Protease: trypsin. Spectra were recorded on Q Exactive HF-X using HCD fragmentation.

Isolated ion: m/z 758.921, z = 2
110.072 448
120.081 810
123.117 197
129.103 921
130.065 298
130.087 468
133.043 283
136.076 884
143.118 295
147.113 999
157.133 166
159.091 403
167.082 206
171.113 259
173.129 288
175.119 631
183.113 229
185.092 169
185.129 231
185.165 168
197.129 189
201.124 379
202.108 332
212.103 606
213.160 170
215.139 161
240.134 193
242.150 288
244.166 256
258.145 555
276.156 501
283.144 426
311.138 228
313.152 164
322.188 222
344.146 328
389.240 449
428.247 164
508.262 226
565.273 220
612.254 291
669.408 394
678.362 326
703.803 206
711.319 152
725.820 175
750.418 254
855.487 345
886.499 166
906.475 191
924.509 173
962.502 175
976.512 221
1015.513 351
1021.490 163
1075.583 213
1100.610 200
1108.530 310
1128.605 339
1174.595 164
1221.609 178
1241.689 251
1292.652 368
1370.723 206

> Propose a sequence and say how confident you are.
* RAINTLWC[Carbamidomethyl]ILEK, 0.99

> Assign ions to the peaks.
147.113 = y1; 276.156 = y2; 389.240 = y3; 669.408 = b6; 855.487 = b7; 428.247 = b7++; 1015.513 = b8; 508.262 = b8++; 1128.605 = b9; 1241.689 = b10; 1370.723 = b11; 129.103 = y1-H2O; 130.087 = y1-NH3; 258.145 = y2-H2O; 1100.610 = a9; 750.418 = precursor-NH3++; 133.043 = immonium C(cam); 159.091 = immonium W

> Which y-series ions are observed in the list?
y1, y2 and y3.

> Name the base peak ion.
m/z 147.113 is assigned as y1, that is, the last residue (K), charge 1+.